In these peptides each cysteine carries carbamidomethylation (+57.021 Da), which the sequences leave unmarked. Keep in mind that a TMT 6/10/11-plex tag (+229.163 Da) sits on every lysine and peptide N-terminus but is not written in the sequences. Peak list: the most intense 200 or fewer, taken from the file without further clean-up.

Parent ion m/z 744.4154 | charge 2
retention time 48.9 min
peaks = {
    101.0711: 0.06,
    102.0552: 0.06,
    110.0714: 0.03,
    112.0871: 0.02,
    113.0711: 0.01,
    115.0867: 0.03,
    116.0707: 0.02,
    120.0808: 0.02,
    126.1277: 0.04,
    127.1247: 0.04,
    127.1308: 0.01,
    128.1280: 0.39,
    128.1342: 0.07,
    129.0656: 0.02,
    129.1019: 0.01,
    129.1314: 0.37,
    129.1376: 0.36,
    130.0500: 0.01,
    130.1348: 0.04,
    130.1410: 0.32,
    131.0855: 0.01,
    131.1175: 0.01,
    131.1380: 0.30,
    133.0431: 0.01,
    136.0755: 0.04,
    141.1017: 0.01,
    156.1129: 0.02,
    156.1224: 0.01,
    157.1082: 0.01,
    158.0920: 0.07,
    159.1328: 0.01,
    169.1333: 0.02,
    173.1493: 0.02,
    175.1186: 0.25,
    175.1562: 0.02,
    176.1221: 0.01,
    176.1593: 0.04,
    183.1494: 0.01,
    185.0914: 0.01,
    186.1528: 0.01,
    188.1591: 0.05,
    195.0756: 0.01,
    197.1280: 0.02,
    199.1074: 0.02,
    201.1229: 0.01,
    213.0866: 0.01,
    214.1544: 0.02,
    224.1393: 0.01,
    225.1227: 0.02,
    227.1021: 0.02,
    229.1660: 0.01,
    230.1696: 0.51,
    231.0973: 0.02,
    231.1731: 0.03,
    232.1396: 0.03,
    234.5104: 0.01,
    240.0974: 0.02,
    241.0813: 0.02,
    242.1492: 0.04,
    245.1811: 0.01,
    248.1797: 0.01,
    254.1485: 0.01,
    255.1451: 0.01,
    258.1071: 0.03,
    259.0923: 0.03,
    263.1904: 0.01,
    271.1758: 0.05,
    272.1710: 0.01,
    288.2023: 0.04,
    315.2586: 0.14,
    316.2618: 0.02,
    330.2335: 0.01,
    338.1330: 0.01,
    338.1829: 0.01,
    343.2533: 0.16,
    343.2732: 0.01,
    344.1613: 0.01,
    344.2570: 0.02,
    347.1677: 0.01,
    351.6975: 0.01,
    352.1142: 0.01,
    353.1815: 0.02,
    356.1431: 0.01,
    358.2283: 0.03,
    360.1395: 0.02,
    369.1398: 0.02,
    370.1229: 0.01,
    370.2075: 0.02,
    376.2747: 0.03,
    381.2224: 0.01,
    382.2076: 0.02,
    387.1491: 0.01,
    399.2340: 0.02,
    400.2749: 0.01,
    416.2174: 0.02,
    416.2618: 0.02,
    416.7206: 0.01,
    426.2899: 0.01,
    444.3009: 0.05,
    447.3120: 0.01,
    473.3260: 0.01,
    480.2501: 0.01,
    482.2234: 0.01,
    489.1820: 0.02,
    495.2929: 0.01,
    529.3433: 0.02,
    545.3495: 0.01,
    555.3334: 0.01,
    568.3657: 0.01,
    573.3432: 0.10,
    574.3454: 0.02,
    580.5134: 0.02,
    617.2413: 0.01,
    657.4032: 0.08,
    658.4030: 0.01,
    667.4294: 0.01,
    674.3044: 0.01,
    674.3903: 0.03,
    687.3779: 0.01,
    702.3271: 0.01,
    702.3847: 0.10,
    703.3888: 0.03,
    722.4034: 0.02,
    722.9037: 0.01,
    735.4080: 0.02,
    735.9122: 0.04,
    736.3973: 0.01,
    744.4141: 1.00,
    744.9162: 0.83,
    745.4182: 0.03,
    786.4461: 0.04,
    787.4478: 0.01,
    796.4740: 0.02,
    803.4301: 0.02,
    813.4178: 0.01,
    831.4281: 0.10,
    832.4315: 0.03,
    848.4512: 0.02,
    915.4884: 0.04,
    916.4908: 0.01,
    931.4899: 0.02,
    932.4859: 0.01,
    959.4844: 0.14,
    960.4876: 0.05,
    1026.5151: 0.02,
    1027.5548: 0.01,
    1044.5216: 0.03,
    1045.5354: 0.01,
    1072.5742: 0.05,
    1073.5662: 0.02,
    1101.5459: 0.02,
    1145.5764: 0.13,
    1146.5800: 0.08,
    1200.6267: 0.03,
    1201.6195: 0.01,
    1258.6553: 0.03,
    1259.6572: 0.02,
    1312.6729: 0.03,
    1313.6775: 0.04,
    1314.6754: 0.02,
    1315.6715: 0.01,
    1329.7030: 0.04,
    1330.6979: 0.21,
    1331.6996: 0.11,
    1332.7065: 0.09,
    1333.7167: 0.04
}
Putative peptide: ITEEEQLQLR, 99%
Molecular formula: C61[13C]4H111N16[15N]O22; Theoretical neutral mass: 1486.8194 Da; Matched intensity: 81%; Backbone bonds with an ion: 9 of 9; Protein: Phosphatidylinositol 4,5-bisphosphate 3-kinase catalytic subunit delta isoform (Pik3cd, Q3T9Y0); Taxon: Mus musculus; Stretches of unproven order: none
Fragment assignments:
y1: 175.1186
y2: 288.2023
y3: 416.2618
y4: 529.3433
y5: 657.4032
y6: 786.4461
y7: 915.4884
y8: 1044.5216
y9: 1145.5764
b1: 343.2533
b2: 444.3009
b3: 573.3432
b4: 702.3847
b5: 831.4281
b6: 959.4844
b7: 1072.5742
b8: 1200.6267
y1-H2O: 157.1082
y1-NH3: 158.0920
y2-NH3: 271.1758
y3-NH3: 399.2340
y8-H2O: 1026.5151
b2-H2O: 426.2899
b3-H2O: 555.3334
b5-H2O: 813.4178
a1: 315.2586
a3: 545.3495
a4: 674.3903
a5: 803.4301
a6: 931.4899
p-H2O^2+: 735.4080
p^2+: 744.4141
internal TE-H2O: 213.0866
internal QL-CO: 214.1544
internal TE: 231.0973
internal EQ-H2O: 240.0974
internal EE-H2O: 241.0813
internal QL: 242.1492
internal EQ: 258.1071
internal EE: 259.0923
internal TEE: 360.1395
internal EEQ-H2O: 369.1398
internal QLQ: 370.2075
internal EEQ: 387.1491
internal TEEE: 489.1820
imm Q: 101.0711
imm E: 102.0552
imm R-NH3: 112.0871
whole tag: 230.1696
tag reporter: 126.1277
tag reporter: 127.1247
tag reporter: 127.1308
tag reporter: 128.1280
tag reporter: 128.1342
tag reporter: 129.1314
tag reporter: 129.1376
tag reporter: 130.1348
tag reporter: 130.1410
tag reporter: 131.1380
y1 isotope: 176.1221
whole tag isotope: 231.1731
a1 isotope: 316.2618
b1 isotope: 344.2570
b3 isotope: 574.3454
y5 isotope: 658.4030
b4 isotope: 703.3888
p-H2O^2+ isotope: 735.9122
p^2+ isotope: 744.9162
p^2+ 2nd isotope: 745.4182
y6 isotope: 787.4478
b5 isotope: 832.4315
y7 isotope: 916.4908
a6 isotope: 932.4859
b6 isotope: 960.4876
y9 isotope: 1146.5800
b8 isotope: 1201.6195

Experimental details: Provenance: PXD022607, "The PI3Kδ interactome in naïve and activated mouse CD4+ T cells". Taxonomy: Mus musculus. The sample: material: CD4+ T cell blasts; extract: streptavidin affinity purification; mixed: p110δ-AviTag vs control pull-down, unstimulated vs TCR-stimulated. Digestion was done with trypsin. Instrument: Q Exactive Plus (fragmentation by HCD).